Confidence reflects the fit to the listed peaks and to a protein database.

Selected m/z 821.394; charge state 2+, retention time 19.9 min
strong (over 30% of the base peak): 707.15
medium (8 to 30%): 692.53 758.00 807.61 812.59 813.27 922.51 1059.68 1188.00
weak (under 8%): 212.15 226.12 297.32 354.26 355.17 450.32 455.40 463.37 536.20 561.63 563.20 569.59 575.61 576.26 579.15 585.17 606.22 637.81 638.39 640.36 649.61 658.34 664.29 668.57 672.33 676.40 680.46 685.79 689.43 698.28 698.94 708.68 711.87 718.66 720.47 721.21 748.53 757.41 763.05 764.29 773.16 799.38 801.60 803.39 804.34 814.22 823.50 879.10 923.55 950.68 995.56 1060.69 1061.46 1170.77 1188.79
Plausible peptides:
1. KTPQQHDDELTSSR | 0.99
PTMs: none | Chemical formula: C66H108N22O27 | Monoisotopic mass: 1640.7754 Da | Explained intensity: 51% | Bonds covered: 7 of 13 | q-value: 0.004 | Order not fixed by the main ion series: K1-T2, P3-Q4, E9-L10, T11-R14
Peak assignments: 450.32 y4, 692.53 y6 +EL, 807.61 y7 +D, 922.51 y8 +D, 1059.68 y9 +H, 707.15 y12 2+ +PQQ, 455.40 b4, 720.47 b6 +QH, 950.68 b8 +DD, 1170.77 y10-NH3, 812.59 p-H2O 2+, 813.27 p-NH3 2+, 923.55 y8 iso1, 1060.69 y9 iso1

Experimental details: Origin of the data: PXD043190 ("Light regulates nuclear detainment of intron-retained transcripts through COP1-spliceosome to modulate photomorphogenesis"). Organism: Arabidopsis thaliana. Experimental condition: genotype: DCS4 overexpression (Flag tag); treatment: immunoprecipitation bait DCS4 (Flag tag). The peptides result from digestion with trypsin. The spectra come from Orbitrap Fusion, and fragmentation was by HCD. Fragments were measured at unit resolution, so match them within 0.5 m/z.